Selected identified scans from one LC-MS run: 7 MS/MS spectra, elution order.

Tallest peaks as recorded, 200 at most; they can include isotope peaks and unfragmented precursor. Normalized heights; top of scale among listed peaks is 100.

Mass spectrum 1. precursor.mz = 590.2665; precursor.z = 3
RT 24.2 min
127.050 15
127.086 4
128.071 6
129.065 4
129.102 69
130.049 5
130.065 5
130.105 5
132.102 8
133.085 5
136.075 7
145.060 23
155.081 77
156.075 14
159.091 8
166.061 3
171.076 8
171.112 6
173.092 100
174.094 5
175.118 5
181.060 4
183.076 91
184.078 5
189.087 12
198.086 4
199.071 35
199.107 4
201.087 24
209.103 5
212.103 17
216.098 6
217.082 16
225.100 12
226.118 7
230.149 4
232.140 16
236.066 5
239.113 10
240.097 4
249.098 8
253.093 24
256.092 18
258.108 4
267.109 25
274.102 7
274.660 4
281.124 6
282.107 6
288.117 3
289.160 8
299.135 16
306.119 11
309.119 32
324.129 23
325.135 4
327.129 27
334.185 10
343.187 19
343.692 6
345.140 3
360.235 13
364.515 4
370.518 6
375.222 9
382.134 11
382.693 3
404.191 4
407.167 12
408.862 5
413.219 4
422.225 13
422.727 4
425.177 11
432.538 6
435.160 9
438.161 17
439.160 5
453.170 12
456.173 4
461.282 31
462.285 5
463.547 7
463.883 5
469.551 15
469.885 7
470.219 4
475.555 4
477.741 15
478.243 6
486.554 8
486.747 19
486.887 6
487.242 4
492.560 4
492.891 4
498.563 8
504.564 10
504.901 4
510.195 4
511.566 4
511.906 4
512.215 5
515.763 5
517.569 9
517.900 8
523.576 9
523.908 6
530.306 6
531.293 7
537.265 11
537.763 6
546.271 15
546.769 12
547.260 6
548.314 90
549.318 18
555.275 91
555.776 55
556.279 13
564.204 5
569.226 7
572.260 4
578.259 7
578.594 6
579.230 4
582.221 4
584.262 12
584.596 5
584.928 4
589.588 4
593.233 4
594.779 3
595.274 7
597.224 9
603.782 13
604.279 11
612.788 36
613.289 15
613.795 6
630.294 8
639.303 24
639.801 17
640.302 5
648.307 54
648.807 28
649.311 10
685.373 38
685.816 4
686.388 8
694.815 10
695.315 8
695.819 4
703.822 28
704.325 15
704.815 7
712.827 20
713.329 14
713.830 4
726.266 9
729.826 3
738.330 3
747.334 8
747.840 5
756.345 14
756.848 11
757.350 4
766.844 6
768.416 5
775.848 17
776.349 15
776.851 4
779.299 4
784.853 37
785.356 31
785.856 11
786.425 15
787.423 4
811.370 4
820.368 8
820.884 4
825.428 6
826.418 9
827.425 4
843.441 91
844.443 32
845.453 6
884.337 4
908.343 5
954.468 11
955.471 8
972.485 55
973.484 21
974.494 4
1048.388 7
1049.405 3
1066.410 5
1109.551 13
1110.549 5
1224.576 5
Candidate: EAGSEADHEGTHSTKRG
Est. probability: 0.99
Lower-ranked matches: none in contention
Mods: none | Protein's organism: Homo sapiens
Peak assignments:
ion	m/z
int. GS-H2O	127.050
int. AG	129.065
int. GS	145.060
int. ST-H2O	171.076
a2	173.092
a2 iso1	174.094
b2-H2O	183.076
b2-H2O iso1	184.078
int. ST	189.087
int. AGS-H2O	198.086
int. SE-H2O	199.071
b2	201.087
int. AGS	216.098
int. SE	217.082
int. HS	225.100
int. TK	230.149
y2	232.140
int. TH	239.113
b3-H2O	240.097
int. HE-H2O	249.098
int. DH	253.093
int. GSE-H2O	256.092
b3	258.108
int. HE	267.109
int. GSE	274.102
y5++	274.660
int. SEA	288.117
int. ADH	324.129
int. ADH iso1	325.135
b4-H2O	327.129
y6-H2O++	334.185
y6++	343.187
y6++ iso1	343.692
b4	345.140
y3	360.235
int. DHE	382.134
y8-H2O++	413.219
y8++	422.225
y8++ iso1	422.727
int. HEGT	425.177
int. EADH	453.170
b5-H2O	456.173
y4	461.282
y4 iso1	462.285
y9-H2O++	477.741
y9-H2O++ iso1	478.243
y9++	486.747
y14+++	504.564
y14+++ iso1	504.901
y15+++	523.576
y15+++ iso1	523.908
y5-H2O	530.306
y5-NH3	531.293
y10-H2O++	546.271
y10-H2O++ iso1	546.769
y5	548.314
y5 iso1	549.318
y10++	555.275
y10++ iso1	555.776
y10++ iso2	556.279
precursor-H2O+++	584.262
precursor-H2O+++ iso1	584.596
precursor-H2O+++ iso2	584.928
y11-H2O++	603.782
y11-H2O++ iso1	604.279
y11++	612.788
y11++ iso1	613.289
y11++ iso2	613.795
y12-H2O++	639.303
y12-H2O++ iso1	639.801
y12-H2O++ iso2	640.302
y12++	648.307
y12++ iso1	648.807
y12++ iso2	649.311
y6	685.373
y13-H2O++	703.822
y13-H2O++ iso1	704.325
y13++	712.827
y13++ iso1	713.329
y13++ iso2	713.830
y14-H2O++	747.334
y14-H2O++ iso1	747.840
y14++	756.345
y14++ iso1	756.848
y14++ iso2	757.350
y7-H2O	768.416
y15-H2O++	775.848
y15-H2O++ iso1	776.349
y15-H2O++ iso2	776.851
b8-H2O	779.299
y15++	784.853
y15++ iso1	785.356
y15++ iso2	785.856
y7	786.425
y7 iso1	787.423
y16-H2O++	811.370
y16++	820.368
y8-H2O	825.428
y8-NH3	826.418
y8-NH3 iso1	827.425
y8	843.441
y8 iso1	844.443
y8 iso2	845.453
b9-H2O	908.343
y9-H2O	954.468
y9-H2O iso1	955.471
y9	972.485
y9 iso1	973.484
y9 iso2	974.494
b11-H2O	1066.410
y10	1109.551
y10 iso1	1110.549
y11	1224.576

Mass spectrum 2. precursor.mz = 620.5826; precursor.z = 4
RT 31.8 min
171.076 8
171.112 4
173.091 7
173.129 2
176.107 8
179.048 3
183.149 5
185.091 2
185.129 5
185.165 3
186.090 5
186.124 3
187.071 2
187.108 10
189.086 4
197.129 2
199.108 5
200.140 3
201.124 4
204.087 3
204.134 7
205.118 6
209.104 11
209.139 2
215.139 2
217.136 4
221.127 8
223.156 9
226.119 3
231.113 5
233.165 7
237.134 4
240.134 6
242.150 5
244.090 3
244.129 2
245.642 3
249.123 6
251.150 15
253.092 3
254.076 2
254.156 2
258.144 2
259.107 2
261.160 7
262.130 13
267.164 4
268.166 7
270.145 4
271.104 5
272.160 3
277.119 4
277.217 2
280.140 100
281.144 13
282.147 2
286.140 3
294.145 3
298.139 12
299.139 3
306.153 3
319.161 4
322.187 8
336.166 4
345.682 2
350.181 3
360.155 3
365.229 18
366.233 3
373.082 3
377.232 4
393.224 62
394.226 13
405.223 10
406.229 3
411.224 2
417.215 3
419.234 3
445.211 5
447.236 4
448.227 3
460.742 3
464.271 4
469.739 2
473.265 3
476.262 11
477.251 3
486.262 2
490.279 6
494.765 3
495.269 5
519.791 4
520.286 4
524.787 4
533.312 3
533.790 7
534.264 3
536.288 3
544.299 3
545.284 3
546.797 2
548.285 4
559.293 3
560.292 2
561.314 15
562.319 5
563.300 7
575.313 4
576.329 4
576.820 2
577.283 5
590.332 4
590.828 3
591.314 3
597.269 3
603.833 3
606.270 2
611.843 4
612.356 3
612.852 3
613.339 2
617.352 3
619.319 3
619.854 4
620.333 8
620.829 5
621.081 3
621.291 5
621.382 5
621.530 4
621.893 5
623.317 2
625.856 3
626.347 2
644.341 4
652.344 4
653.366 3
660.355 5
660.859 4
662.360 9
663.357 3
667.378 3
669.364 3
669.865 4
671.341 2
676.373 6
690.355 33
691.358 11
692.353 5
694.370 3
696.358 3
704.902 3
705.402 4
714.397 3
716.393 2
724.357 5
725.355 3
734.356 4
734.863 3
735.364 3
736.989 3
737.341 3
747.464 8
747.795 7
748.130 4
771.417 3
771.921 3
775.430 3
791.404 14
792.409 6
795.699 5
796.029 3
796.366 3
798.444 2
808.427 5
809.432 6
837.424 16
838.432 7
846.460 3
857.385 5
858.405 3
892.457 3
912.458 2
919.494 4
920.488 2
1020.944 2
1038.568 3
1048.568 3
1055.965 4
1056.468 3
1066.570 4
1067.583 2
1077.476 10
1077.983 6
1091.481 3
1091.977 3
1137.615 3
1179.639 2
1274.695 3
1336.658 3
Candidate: AAHLPAEFTPAVHASLDKFLASVS
Est. probability: 0.90
Lower-ranked matches: none in contention
Mods: none | Protein's organism: Homo sapiens
Peak assignments:
ion	m/z
y2-H2O	187.108
y2	205.118
int. ASV-H2O	240.134
b5++	245.642
int. ASV	258.144
b3-H2O	262.130
int. PAV	268.166
int. TPA	270.145
int. ASL	272.160
b3	280.140
b3 iso1	281.144
b3 iso2	282.147
int. PAE	298.139
int. AHL	322.187
b7++	345.682
a4	365.229
a4 iso1	366.233
b4	393.224
b4 iso1	394.226
int. PAVH	405.223
int. PAVH iso1	406.229
int. LPAE	411.224
int. FTPA	417.215
int. PAEF	445.211
b9++	469.739
int. PAVHA	476.262
b5	490.279
y10-H2O++	524.787
y10++	533.790
b6	561.314
b6 iso1	562.319
a7	662.360
a7 iso1	663.357
b7	690.355
b7 iso1	691.358
y20+++	696.358
y15++	771.417
y15++ iso1	771.921
a8	809.432
b8	837.424
b8 iso1	838.432
y10-H2O	1048.568
y10	1066.570
y10 iso1	1067.583
y11	1137.615

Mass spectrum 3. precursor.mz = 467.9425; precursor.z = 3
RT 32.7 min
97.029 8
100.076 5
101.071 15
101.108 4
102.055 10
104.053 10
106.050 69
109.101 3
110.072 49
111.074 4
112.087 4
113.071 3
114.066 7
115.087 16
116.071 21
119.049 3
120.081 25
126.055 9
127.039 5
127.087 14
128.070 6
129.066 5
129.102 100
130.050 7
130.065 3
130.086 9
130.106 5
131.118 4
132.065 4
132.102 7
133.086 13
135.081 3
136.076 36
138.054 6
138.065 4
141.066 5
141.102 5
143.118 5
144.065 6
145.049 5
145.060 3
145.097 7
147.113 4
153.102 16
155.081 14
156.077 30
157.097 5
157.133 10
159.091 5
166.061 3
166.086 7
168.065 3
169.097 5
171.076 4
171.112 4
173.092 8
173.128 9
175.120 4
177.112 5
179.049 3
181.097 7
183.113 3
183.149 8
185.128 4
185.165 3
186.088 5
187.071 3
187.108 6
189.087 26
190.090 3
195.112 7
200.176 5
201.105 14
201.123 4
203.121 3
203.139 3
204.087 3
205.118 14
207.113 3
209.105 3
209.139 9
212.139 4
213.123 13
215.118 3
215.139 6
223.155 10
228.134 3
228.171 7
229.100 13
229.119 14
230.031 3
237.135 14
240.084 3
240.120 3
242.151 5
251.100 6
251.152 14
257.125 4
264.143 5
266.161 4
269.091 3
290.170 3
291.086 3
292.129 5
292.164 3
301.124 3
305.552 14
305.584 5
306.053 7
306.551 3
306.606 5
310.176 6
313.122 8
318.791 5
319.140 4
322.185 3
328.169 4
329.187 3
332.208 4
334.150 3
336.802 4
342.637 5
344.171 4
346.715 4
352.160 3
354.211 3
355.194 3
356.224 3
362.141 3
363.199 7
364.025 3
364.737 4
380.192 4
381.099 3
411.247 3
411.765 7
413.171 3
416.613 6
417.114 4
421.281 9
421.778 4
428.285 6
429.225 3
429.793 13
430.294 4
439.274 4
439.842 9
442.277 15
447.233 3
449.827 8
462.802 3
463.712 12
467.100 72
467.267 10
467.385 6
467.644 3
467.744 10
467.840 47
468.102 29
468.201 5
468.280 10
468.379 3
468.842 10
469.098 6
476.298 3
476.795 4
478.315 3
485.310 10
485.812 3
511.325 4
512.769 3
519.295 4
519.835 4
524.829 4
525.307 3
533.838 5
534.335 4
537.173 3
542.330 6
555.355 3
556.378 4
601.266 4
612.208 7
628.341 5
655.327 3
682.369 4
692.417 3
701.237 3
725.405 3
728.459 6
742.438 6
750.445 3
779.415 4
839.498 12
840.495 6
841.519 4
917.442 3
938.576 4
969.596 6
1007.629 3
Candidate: KVSLKTALQPMVS
Est. probability: 0.99
Lower-ranked matches: none in contention
Mods: none | Protein's organism: Homo sapiens
Peak assignments:
ion	m/z
immonium Q	101.071
a1	101.108
immonium M	104.053
y1	106.050
y2-H2O	187.108
a2	200.176
y2	205.118
b2	228.171
b7-NH3++	356.224
b7++	364.737
b8++	421.281
b8++ iso1	421.778
b4	428.285
b9-H2O++	476.298
b9-NH3++	476.795
b9++	485.310
b9++ iso1	485.812
b10-H2O++	524.829
b10++	533.838
b10++ iso1	534.335
b5	556.378
b7	728.459
b9	969.596

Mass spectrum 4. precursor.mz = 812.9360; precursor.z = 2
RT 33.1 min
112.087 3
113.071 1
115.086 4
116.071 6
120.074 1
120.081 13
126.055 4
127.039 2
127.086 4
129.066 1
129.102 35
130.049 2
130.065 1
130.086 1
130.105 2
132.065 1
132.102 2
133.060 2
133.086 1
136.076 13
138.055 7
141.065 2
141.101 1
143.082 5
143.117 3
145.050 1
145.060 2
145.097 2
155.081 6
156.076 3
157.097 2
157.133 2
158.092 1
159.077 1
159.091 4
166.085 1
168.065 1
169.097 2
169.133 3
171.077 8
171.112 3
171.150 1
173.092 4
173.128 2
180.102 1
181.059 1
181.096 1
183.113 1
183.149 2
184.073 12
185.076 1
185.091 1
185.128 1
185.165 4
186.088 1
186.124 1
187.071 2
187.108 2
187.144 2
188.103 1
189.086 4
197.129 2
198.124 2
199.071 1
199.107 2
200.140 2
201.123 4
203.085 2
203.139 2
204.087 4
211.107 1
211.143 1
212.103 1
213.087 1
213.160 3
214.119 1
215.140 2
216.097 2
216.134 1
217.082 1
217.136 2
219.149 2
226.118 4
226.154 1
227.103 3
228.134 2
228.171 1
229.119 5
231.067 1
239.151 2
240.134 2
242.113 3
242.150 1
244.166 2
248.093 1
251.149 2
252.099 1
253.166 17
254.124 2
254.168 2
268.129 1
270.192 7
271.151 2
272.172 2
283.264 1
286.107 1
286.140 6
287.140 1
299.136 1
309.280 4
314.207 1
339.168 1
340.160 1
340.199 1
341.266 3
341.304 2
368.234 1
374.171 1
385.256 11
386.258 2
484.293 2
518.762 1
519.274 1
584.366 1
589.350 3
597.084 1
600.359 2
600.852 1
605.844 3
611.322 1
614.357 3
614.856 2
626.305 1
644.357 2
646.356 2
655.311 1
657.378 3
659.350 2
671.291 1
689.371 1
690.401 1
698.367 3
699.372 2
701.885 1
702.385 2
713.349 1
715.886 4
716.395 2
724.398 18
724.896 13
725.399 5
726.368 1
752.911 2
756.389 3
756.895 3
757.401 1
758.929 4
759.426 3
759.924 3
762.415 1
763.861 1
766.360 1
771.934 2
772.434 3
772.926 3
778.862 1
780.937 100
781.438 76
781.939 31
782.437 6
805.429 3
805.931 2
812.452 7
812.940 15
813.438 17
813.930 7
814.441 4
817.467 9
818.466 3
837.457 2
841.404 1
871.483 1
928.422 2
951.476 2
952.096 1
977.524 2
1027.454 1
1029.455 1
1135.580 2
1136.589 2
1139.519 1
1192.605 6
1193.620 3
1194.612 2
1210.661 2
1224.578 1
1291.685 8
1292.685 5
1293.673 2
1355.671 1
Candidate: IRVGGTGM(+15.99)FTVRMAL
Est. probability: 0.90
Lower-ranked matches: none in contention
Mods: oxidation on M8 | Protein's organism: Homo sapiens
Peak assignments:
ion	m/z
immonium R-NH3	112.087
immonium F	120.081
y1	132.102
y2-H2O	185.128
y2	203.139
b2-NH3	253.166
b2-NH3 iso1	254.168
b2	270.192
a3	341.266
b10++	518.762
y5	589.350
b12++	646.356
y6	690.401
y14-CH4SO++	724.398
y14-CH4SO++ iso1	724.896
y14-CH4SO++ iso2	725.399
y14++	756.389
y14++ iso1	756.895
y14++ iso2	757.401
precursor-CH4SO++	780.937
precursor-CH4SO++ iso1	781.438
precursor-CH4SO++ iso2	781.939
precursor-CH4SO++ iso3	782.437
precursor++	812.940
precursor++ iso1	813.438
y7	837.457
y9-CH4SO	977.524
b11	1135.580
b11 iso1	1136.589
y12-CH4SO	1192.605
b12	1291.685
b12 iso1	1292.685
y13	1355.671

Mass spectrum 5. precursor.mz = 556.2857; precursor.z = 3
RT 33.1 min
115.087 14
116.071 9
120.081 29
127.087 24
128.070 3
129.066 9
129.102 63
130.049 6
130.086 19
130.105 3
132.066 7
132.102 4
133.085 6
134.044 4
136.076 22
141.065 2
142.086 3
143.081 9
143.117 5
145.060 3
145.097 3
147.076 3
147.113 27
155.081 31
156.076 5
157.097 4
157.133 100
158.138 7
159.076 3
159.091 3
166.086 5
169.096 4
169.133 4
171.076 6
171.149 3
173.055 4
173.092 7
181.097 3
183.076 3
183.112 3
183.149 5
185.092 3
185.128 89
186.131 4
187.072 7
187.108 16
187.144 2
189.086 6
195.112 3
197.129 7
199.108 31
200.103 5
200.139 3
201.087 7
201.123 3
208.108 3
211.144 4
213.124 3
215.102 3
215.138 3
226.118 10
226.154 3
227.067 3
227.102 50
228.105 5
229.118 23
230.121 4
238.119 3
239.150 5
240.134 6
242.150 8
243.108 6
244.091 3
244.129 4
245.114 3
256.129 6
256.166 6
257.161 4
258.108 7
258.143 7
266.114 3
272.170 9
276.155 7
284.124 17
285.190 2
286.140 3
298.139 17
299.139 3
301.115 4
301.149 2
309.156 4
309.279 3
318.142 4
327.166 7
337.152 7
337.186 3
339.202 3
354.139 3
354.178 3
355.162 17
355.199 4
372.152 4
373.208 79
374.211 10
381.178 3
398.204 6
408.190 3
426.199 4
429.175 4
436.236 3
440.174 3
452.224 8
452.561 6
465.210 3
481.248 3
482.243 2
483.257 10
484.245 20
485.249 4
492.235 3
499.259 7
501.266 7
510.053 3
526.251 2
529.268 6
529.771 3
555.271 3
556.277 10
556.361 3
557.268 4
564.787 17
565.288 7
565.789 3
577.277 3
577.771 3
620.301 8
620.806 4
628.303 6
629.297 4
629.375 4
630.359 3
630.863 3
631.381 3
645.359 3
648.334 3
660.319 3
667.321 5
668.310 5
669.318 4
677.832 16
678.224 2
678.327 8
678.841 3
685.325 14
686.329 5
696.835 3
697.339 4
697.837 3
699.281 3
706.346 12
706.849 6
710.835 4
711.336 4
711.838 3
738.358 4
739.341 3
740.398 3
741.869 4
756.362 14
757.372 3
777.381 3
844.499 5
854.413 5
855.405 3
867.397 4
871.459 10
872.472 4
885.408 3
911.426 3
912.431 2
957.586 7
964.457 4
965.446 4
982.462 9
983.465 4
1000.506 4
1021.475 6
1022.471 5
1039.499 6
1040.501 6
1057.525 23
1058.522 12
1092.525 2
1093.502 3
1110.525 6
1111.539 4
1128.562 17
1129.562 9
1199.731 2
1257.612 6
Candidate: LAAGPEAGENQKQPEK
Est. probability: 0.99
Lower-ranked matches: none in contention
Mods: none | Protein's organism: Homo sapiens
Peak assignments:
ion	m/z
int. AA-CO	115.087
int. GP-CO	127.087
int. AG	129.066
y1-H2O	129.102
y1-NH3	130.086
y1-H2O iso1	130.105
int. AA	143.081
y1	147.113
int. GP	155.081
a2	157.133
a2 iso1	158.138
int. GE-CO	159.076
int. EA-CO	173.092
int. EA-H2O	183.076
b2	185.128
b2 iso1	186.131
int. GE	187.072
y3++	187.108
int. PE-CO	199.108
int. AAG	200.103
int. EA	201.087
int. QP	226.118
int. PE	227.102
int. PE iso1	228.105
int. NQ	243.108
int. EN	244.091
b3	256.166
int. QK	257.161
int. EAG	258.108
y2-H2O	258.143
int. GPE-H2O	266.114
y2	276.155
int. GPE	284.124
int. PEA	298.139
int. PEA iso1	299.139
int. GEN	301.115
int. QPE-H2O	337.152
int. ENQ-H2O	354.139
int. QPE	355.162
y3-H2O	355.199
int. ENQ	372.152
y3	373.208
y3 iso1	374.211
int. GENQ	429.175
y7++	436.236
y4-H2O	483.257
y4-NH3	484.245
y4-NH3 iso1	485.249
int. NQKQ	499.259
y4	501.266
y9++	529.268
y9++ iso1	529.771
y10++	564.787
y10++ iso1	565.288
y10++ iso2	565.789
y11-H2O++	620.301
y11-H2O++ iso1	620.806
y12++	677.832
y13-H2O++	697.339
y13-H2O++ iso1	697.837
y13++	706.346
y13++ iso1	706.849
y6-NH3	740.398
y14++	741.869
y15++	777.381
y7	871.459
y8	1000.506
y9-NH3	1040.501
y9	1057.525
y9 iso1	1058.522
y10	1128.562
y10 iso1	1129.562
y11	1257.612

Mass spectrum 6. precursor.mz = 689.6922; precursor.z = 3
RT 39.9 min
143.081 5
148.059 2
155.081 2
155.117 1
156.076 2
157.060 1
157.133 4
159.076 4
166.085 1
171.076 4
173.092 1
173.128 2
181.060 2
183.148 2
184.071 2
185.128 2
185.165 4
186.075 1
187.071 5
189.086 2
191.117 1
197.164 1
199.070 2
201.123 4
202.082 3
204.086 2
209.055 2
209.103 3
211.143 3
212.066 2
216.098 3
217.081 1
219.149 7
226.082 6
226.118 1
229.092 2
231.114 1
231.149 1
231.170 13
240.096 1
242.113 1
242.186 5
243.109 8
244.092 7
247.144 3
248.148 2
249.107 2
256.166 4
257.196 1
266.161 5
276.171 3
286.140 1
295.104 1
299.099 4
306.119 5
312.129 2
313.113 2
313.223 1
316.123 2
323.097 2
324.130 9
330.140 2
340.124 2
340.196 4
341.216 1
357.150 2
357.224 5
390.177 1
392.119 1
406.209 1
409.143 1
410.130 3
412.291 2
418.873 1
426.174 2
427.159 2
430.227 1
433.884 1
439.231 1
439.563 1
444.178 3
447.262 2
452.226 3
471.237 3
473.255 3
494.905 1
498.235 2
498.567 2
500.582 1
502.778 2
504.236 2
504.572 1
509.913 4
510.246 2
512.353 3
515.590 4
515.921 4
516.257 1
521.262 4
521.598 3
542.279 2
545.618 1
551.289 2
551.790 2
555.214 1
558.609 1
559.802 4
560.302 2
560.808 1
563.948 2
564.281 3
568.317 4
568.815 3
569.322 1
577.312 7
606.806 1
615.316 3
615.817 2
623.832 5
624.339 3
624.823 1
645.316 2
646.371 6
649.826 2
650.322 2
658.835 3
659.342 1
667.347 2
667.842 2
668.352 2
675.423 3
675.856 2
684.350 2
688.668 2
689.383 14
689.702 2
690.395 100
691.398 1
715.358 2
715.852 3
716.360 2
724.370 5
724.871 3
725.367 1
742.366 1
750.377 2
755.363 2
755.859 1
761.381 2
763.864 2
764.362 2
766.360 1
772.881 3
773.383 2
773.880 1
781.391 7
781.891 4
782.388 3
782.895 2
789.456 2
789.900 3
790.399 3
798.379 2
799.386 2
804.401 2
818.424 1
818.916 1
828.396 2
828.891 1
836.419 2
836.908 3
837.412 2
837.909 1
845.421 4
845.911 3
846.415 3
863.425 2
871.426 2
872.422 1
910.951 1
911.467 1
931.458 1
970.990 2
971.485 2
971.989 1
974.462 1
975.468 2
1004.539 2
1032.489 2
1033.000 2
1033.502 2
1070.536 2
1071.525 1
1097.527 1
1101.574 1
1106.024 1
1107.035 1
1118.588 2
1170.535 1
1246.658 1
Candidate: AALKKYNSQNQSNNQFVL
Est. probability: 0.99
Lower-ranked matches: none in contention
Mods: none | Protein's organism: Homo sapiens
Peak assignments:
ion	m/z
b2	143.081
y2	231.170
b3	256.166
int. NSQ-H2O	312.129
int. ALK	313.223
int. SNN	316.123
int. NSQ	330.140
int. NNQ	357.150
int. NQF	390.177
int. KYN	406.209
b9++	502.778
b5	512.353
b10-NH3++	551.289
b10-NH3++ iso1	551.790
b10++	559.802
b10++ iso1	560.302
b10++ iso2	560.808
b11-NH3++	615.316
b11-NH3++ iso1	615.817
b11++	623.832
b11++ iso1	624.339
b12-NH3++	658.835
b12-NH3++ iso1	659.342
b12++	667.347
b6	675.423
b13-H2O++	715.358
b13-NH3++	715.852
b13++	724.370
b13++ iso1	724.871
b13++ iso2	725.367
b14-NH3++	772.881
b14-NH3++ iso1	773.383
b14-NH3++ iso2	773.880
b14++	781.391
b14++ iso1	781.891
b14++ iso2	782.388
b14++ iso3	782.895
b7	789.456
y7-NH3	804.401
b15-H2O++	836.419
b15-NH3++	836.908
b15-NH3++ iso1	837.412
b15-NH3++ iso2	837.909
b15++	845.421
y8-H2O	931.458
b9	1004.539
b10-NH3	1101.574
b10	1118.588
b11	1246.658

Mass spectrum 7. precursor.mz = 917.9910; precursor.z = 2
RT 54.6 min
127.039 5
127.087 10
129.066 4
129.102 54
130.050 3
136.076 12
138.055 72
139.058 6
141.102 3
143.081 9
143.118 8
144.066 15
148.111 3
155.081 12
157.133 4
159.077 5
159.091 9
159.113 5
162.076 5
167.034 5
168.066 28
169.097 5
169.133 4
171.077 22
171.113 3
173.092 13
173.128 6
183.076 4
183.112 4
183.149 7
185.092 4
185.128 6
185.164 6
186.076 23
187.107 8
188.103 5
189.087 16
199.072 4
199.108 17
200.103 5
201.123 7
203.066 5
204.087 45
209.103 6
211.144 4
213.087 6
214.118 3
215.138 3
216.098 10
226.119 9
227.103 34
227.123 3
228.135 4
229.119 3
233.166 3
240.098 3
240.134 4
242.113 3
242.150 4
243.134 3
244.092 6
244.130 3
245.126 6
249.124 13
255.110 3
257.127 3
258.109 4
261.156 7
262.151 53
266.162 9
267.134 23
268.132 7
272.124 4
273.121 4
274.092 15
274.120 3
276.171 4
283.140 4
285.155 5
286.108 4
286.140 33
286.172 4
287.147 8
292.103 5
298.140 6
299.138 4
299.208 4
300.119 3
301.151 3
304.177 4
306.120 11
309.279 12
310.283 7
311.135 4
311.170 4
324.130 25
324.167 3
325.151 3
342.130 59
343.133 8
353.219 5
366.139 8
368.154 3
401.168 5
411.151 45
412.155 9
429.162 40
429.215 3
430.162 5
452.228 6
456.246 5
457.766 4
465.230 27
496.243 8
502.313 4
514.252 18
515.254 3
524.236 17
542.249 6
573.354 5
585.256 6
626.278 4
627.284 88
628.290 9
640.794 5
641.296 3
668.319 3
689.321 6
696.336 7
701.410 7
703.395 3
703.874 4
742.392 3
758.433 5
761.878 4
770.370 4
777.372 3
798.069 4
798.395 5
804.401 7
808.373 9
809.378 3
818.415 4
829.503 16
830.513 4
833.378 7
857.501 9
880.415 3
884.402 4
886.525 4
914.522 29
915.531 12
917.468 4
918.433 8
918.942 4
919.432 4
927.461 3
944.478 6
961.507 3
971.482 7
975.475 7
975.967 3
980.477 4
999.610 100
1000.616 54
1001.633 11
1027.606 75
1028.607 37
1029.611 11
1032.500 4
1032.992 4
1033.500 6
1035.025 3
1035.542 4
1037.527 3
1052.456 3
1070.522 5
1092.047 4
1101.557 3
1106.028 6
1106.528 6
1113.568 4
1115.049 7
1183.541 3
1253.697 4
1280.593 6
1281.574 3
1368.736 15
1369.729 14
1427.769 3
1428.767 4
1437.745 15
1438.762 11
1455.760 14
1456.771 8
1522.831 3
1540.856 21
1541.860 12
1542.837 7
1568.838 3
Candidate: FRVVAQGVGIPEDSIFT
Est. probability: 0.90
Lower-ranked matches: none in contention
Mods: none | Protein's organism: Homo sapiens
Peak assignments:
ion	m/z
y2-H2O	249.124
y2	267.134
b2	304.177
b9++	457.766
b4	502.313
b5	573.354
b6	701.410
b7	758.433
y7	808.373
y7 iso1	809.378
a8	829.503
a8 iso1	830.513
b8	857.501
a9	886.525
b9	914.522
b9 iso1	915.531
a10	999.610
a10 iso1	1000.616
b10	1027.606
b10 iso1	1028.607
b10 iso2	1029.611
b12	1253.697
b13	1368.736
b13 iso1	1369.729
a14	1427.769
a14 iso1	1428.767
b14-H2O	1437.745
b14	1455.760
b14 iso1	1456.771
a15	1540.856
a15 iso1	1541.860
b15	1568.838

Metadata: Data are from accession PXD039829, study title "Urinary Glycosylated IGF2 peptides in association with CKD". In terms of species, the sample is from Homo sapiens. Sample conditions: material: urine; method: CE-MS/MS, Orbitrap Velos, positive mode, HCD. The peptides were not produced by a protease digestion step.